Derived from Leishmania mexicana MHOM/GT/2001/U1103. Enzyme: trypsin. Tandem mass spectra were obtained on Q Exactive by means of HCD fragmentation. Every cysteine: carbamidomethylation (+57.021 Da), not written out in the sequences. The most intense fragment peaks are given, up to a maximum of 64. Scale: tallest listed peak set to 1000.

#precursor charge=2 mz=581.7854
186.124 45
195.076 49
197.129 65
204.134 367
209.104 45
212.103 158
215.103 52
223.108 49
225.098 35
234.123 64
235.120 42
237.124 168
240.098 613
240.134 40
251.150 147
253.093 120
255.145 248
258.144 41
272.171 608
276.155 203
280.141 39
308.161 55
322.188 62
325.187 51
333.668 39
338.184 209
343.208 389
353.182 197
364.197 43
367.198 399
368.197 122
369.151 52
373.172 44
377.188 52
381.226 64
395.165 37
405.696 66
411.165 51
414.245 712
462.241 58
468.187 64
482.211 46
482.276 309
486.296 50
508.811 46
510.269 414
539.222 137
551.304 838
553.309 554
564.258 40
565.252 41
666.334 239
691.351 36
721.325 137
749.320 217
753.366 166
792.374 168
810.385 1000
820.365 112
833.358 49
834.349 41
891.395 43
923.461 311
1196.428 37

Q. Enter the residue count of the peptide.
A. The peptide is 11 residues long.

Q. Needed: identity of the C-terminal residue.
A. Arginine (R)

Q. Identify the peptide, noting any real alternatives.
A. (-17.03)-QQLGSDHAAPR
How sure: 99%

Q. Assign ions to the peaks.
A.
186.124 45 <unknown>
195.076 49 <unknown>
197.129 65 <unknown>
204.134 367 <unknown>
209.104 45 <internal HA>
212.103 158 <a2>
215.103 52 <unknown>
223.108 49 <unknown>
225.098 35 <internal DH-CO>
234.123 64 <unknown>
235.120 42 <unknown>
237.124 168 <unknown>
240.098 613 <b2>
240.134 40 <internal AAP>
251.150 147 <unknown>
253.093 120 <internal DH>
255.145 248 <y2-NH3>
258.144 41 <internal LGS>
272.171 608 <y2>
276.155 203 <y5++>
280.141 39 <internal HAA>
308.161 55 <unknown>
322.188 62 <unknown>
325.187 51 <a3>
333.668 39 <y6++>
338.184 209 <unknown>
343.208 389 <y3>
353.182 197 <b3>
364.197 43 <unknown>
367.198 399 <unknown>
368.197 122 <unknown>
369.151 52 <unknown>
373.172 44 <internal LGSD>
377.188 52 <y7++>
381.226 64 <unknown>
395.165 37 <internal DHAA>
405.696 66 <y8++>
411.165 51 <internal SDHA>
414.245 712 <y4>
462.241 58 <y9++>
468.187 64 <unknown>
482.211 46 <unknown>
482.276 309 <unknown>
486.296 50 <unknown>
508.811 46 <unknown>
510.269 414 <unknown>
539.222 137 <unknown>
551.304 838 <y5>
553.309 554 <unknown>
564.258 40 <unknown>
565.252 41 <unknown>
666.334 239 <y6>
691.351 36 <unknown>
721.325 137 <a7>
749.320 217 <b7>
753.366 166 <y7>
792.374 168 <y8-H2O>
810.385 1000 <y8>
820.365 112 <b8>
833.358 49 <unknown>
834.349 41 <unknown>
891.395 43 <b9>
923.461 311 <y9>
1196.428 37 <unknown>

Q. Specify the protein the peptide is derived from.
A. DNA topoisomerase 2 (LMXM_15_1290, E9AQC1), residues 764 to 774.